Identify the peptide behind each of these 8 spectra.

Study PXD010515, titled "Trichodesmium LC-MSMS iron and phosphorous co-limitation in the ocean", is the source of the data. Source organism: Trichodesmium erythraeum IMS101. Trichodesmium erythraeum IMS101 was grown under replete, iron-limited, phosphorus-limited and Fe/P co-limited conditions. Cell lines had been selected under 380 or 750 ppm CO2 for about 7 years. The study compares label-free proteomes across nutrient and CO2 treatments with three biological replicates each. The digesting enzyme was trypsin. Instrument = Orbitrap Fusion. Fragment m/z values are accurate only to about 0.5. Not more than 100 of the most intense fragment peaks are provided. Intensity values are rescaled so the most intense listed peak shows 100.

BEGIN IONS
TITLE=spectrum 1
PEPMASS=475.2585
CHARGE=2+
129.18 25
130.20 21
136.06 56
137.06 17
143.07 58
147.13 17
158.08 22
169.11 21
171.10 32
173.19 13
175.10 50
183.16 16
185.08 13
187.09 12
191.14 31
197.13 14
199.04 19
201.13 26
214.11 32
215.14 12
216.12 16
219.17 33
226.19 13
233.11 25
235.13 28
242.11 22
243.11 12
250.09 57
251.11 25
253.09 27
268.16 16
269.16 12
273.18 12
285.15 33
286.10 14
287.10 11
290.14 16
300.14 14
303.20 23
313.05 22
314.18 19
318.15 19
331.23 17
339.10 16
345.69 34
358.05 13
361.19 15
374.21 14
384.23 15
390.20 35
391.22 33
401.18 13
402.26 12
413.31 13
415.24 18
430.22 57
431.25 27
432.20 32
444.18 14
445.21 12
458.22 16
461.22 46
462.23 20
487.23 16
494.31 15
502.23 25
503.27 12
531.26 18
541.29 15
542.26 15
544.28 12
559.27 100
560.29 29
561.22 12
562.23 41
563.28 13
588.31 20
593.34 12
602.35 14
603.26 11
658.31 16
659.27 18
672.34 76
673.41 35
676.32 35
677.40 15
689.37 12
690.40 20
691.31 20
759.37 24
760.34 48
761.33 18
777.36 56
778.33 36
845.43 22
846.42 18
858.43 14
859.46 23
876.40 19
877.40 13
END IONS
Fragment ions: Imm-Y at 136.06 | y1-17 at 158.08 | y1 at 175.10 | a2 at 250.09 | y3 at 331.23 | b3-17 at 374.21 | y4 at 430.22 | b4-18 at 502.23 | y5-18 at 541.29 | y5 at 559.27 | y5 M+1 at 560.29 | b6-18 at 658.31 | b6-17 at 659.27 | y6 at 672.34 | y6 M+1 at 673.41 | b6 at 676.32 | b6 M+1 at 677.40
Putative IDs:
1. NYLEVGVR - almost certain, 99%
PTMs: none
Chemical formula: C42H68N12O13
Explained intensity: 27%
Cleavages seen: 6 of 7
Order taken from the database: N1-Y2

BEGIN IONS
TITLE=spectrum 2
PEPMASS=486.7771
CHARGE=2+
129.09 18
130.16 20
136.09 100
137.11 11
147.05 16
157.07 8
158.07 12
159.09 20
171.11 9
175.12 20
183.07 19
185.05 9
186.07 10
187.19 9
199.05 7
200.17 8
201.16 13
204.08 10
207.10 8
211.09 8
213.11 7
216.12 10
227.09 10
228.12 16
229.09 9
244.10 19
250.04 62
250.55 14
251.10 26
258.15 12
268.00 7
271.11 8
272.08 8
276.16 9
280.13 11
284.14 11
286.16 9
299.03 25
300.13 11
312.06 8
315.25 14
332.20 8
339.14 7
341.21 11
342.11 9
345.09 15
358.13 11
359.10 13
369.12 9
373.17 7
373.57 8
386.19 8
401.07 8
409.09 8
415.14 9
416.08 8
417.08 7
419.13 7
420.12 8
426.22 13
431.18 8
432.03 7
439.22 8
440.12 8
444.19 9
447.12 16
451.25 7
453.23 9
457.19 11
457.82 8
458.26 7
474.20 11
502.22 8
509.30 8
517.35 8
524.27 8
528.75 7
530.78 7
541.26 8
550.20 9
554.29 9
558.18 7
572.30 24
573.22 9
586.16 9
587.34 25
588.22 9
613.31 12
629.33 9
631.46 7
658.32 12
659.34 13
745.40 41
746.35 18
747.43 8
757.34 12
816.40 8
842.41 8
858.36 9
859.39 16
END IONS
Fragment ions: y1-18 at 157.07 | y1-17 at 158.07 | y1 at 175.12 | a2 at 200.17 | b2-17 at 211.09 | b2 at 228.12 | y2-17 at 271.11 | b3 at 315.25 | b4-17 at 369.12 | y7^2 at 373.17 | b4 at 386.19 | y4-17 at 457.19 | y4 at 474.20 | y5 at 587.34 | y5 M+1 at 588.22 | y6 at 658.32 | y7 at 745.40 | y7 M+1 at 746.35 | y8-17 at 842.41 | y8 at 859.39
Putative IDs:
1. LNSAIEGLR - almost certain, 99%
PTMs: none
Chemical formula: C41H73N13O14
Explained intensity: 21%
Cleavages seen: 6 of 8
Order taken from the database: E6-L8

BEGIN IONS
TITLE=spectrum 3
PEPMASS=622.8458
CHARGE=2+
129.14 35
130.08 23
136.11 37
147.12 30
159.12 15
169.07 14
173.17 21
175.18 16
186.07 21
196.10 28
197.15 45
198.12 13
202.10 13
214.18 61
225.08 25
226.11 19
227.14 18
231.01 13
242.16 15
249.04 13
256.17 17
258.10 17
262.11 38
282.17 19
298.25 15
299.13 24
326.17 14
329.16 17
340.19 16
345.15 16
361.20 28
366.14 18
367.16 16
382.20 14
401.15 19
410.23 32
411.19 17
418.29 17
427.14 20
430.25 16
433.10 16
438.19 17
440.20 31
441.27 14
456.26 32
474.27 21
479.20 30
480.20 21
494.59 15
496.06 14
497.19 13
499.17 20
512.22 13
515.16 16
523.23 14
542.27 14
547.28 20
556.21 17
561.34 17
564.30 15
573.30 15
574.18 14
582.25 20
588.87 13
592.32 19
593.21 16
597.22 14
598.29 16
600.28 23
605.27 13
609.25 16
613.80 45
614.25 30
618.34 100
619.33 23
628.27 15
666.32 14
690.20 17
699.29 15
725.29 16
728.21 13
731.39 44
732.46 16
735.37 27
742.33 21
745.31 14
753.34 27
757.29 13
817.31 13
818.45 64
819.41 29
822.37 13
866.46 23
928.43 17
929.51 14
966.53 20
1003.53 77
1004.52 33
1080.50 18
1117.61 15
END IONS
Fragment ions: y1-18 at 129.14 | y1 at 147.12 | a2 at 214.18 | b2-17 at 225.08 | b2 at 242.16 | y2 at 262.11 | b3-17 at 282.17 | b3 at 299.13 | y3 at 361.20 | b4-17 or y8^2 at 410.23 | b4 at 427.14 | y4-18 at 456.26 | y4 at 474.27 | y5 at 561.34 | y6-18 at 600.28 | precursor-18^2 at 613.80 | y6 at 618.34 | y6 M+1 at 619.33 | b7-18 at 666.32 | y7 at 731.39 | y7 M+1 at 732.46 | b8-18 at 753.34 | y8 at 818.45 | y8 M+1 at 819.41 | b9-18 at 866.46 | b10-17 at 966.53 | y10 at 1003.53 | y10 M+1 at 1004.52
Putative IDs:
1. QLGQSIGSLVDK - almost certain, 99%
PTMs: none
Chemical formula: C53H93N15O19
Explained intensity: 43%
Cleavages seen: 10 of 11
Order taken from the database: Q1-L2

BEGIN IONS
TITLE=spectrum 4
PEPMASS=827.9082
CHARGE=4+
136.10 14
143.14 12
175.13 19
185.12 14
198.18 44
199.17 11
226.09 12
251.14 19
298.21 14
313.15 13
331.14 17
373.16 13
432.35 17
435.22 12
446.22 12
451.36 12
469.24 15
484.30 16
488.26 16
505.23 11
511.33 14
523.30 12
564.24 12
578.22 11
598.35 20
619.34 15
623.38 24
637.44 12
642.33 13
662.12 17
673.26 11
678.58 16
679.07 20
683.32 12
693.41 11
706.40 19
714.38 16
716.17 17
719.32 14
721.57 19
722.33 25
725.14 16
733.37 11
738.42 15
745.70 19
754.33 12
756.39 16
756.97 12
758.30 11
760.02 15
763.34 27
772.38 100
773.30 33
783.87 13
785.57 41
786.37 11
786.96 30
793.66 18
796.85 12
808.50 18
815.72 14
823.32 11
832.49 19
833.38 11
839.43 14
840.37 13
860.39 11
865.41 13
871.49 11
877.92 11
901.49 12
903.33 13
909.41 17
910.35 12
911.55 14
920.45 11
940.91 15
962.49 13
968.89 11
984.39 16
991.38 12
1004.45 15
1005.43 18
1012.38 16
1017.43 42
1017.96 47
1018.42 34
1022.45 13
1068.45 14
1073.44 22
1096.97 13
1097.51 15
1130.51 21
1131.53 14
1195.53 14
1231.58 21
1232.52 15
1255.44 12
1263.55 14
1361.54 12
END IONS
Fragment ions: a2 at 143.14 | y1 at 175.13 | y3 at 432.35 | b7 at 733.37 | y6 at 772.38 | y6 M+1 at 773.30 | b17^2 at 808.50 | b9 at 903.33 | y7 at 909.41 | y7 M+1 at 910.35 | y17^2 at 968.89 | b10 or y8-18 at 1004.45 | y18^2 at 1017.96 | y8 at 1022.45
Putative IDs:
1. GLTQVM[+15.9949]SAVTLGTPGDAQELADDLHPQDEKR - almost certain, 99%
PTMs: oxidation on M6
Chemical formula: C138H226N40O52S
Explained intensity: 20%
Cleavages seen: 10 of 30
Order taken from the database: G1-S7, A8-V9, T10-T13, G15-A17, Q18-D23, P26-D28, E29-K30

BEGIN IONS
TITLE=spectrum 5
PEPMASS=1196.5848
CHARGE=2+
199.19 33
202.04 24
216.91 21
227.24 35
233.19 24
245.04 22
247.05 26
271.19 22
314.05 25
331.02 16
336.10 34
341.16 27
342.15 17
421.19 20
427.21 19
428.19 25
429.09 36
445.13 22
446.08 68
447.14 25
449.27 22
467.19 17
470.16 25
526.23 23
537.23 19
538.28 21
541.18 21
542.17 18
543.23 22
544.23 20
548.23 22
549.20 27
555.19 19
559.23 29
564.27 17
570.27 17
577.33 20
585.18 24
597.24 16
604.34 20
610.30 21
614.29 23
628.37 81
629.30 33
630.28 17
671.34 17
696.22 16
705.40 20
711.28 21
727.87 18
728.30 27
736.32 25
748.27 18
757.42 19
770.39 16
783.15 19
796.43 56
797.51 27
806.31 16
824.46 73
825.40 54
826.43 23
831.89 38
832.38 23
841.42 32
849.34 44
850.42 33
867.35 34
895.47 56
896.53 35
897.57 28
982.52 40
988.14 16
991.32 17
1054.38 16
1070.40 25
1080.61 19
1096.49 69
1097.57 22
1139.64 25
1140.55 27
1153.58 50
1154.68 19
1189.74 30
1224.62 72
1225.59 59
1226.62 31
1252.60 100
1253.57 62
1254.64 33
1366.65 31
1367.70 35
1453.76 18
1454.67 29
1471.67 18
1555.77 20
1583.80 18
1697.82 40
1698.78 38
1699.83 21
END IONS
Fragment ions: a2 at 199.19 | b2 at 227.24 | y2 at 247.05 | y5-18 at 564.27 | b11^2 at 577.33 | b5-18 at 610.30 | b5 at 628.37 | b5 M+1 at 629.30 | a7 at 796.43 | b7 at 824.46 | b16^2 at 849.34 | b8 at 895.47 | b8 M+1 at 896.53 | b9 at 982.52 | b10 at 1096.49 | b10 M+1 at 1097.57 | y10 at 1140.55 | b11 at 1153.58 | b11 M+1 at 1154.68 | b12 at 1252.60 | b12 M+1 at 1253.57 | b13 at 1366.65 | b14 at 1453.76 | b16 at 1697.82 | b16 M+1 at 1698.78
Putative IDs:
1. ILMNRPVASNGVNSEDLMGFLD - almost certain, 99%
PTMs: none
Chemical formula: C102H166N28O34S2
Explained intensity: 36%
Cleavages seen: 12 of 21
Order taken from the database: M3-R5, P6-V7, E15-D16, L17-F20, L21-D22

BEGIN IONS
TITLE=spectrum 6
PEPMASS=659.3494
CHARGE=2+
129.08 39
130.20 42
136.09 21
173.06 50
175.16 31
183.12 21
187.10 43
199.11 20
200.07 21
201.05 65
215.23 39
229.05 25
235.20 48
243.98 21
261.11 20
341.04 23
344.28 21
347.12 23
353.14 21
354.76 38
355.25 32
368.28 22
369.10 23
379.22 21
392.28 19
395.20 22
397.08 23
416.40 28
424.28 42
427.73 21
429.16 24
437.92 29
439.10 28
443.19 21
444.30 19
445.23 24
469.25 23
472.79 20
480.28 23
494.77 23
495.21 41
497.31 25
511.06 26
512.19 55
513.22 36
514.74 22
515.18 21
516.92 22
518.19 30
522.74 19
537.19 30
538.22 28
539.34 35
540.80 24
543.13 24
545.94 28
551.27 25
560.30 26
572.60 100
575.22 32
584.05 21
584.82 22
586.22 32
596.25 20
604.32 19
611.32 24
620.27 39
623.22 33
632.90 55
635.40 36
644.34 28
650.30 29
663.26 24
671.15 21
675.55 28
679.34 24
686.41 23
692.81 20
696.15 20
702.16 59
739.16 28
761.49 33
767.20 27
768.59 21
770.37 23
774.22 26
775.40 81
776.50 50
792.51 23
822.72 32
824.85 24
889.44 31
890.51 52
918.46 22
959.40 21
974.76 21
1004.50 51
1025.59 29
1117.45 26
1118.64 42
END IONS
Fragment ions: y1-18 at 129.08 | a2 at 173.06 | b2-18 at 183.12 | b2 at 201.05 | y3 at 347.12 | b4 at 429.16 | y8^2 at 445.23 | a5 at 515.18 | b5 at 543.13 | y5-17 at 560.30 | precursor-18^2 at 650.30 | y7 at 775.40 | y7 M+1 at 776.50 | y8 at 889.44 | y9 at 1004.50 | y10 at 1117.45
Putative IDs:
1. VTLDNPTTETVK - highly likely, 90%
PTMs: none
Chemical formula: C56H96N14O22
Explained intensity: 19%
Cleavages seen: 5 of 11
Order taken from the database: V1-T2, P6-E9, T10-K12

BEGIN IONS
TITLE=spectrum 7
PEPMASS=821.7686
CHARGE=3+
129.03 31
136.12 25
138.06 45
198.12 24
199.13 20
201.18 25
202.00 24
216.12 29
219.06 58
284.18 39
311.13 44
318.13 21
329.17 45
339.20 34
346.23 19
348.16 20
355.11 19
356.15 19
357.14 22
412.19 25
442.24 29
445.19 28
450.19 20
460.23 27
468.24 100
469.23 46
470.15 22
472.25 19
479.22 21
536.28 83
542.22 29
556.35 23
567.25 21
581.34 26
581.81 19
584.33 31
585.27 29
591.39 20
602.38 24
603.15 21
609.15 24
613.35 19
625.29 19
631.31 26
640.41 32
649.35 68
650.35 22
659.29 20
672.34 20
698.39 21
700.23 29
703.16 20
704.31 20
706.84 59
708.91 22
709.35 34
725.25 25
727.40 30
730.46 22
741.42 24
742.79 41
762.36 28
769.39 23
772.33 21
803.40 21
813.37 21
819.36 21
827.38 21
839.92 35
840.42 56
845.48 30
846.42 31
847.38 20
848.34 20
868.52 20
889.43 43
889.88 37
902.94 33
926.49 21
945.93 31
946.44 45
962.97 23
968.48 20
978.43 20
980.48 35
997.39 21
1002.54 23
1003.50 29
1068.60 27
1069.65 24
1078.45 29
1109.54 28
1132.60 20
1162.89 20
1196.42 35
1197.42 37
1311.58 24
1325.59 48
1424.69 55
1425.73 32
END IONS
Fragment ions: y1-18 at 129.03 | b2 at 201.18 | y2 at 284.18 | b3-18 at 311.13 | b3 at 329.17 | b4-18 at 442.24 | y4-18 at 450.19 | b4 at 460.23 | y4 at 468.24 | b5-17 at 556.35 | y5 at 581.34 | y17^3 at 631.31 | y15^2 at 840.42 | b8-18 or b16-18^2 at 868.52 | y16^2 at 889.43 | y17^2 at 946.44 | y18^2 at 1002.54 | y10 at 1078.45
Putative IDs:
1. LSQMLLVTLRDDPAEAEIPSHK - almost certain, 99%
PTMs: none
Chemical formula: C107H179N29O35S
Explained intensity: 22%
Cleavages seen: 10 of 21
Order taken from the database: L1-S2, T8-D12, P13-E17, P19-S20, H21-K22

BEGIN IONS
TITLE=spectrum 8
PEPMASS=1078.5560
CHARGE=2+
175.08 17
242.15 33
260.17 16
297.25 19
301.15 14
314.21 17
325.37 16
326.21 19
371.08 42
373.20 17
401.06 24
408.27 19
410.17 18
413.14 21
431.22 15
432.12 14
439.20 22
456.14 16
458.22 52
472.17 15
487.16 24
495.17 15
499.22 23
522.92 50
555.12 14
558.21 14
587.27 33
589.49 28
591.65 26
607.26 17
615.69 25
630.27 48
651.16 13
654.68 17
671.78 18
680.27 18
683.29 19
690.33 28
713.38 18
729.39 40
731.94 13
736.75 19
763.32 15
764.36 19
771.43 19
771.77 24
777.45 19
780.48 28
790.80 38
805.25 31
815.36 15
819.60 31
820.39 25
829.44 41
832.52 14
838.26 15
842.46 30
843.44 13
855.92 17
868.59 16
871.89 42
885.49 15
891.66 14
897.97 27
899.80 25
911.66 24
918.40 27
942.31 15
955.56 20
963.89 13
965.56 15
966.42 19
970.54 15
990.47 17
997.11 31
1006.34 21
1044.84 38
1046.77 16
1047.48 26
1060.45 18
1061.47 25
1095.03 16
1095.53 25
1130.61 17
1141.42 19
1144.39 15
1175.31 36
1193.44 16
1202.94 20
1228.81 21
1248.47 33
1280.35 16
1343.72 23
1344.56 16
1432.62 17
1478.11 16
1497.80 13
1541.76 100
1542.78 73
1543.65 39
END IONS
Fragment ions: y1 at 175.08 | b4 at 373.20 | a5 at 458.22 | y4-17 at 499.22 | a6 at 587.27 | y5 at 630.27 | y6 at 729.39 | y14^2 at 771.43 | y7 at 842.46 | y7 M+1 at 843.44 | y8 at 955.56 | y10 at 1141.42 | y11 at 1228.81 | y12 at 1343.72 | y12 M+1 at 1344.56 | y14 at 1541.76 | y14 M+1 at 1542.78
Putative IDs:
1. MIAGLEPTDSGEILVNQNVR - almost certain, 99%
PTMs: none
Chemical formula: C91H154N26O32S
Explained intensity: 24%
Cleavages seen: 10 of 19
Order taken from the database: M1-G4, L5-E6, P7-T8, G11-E12, N16-V19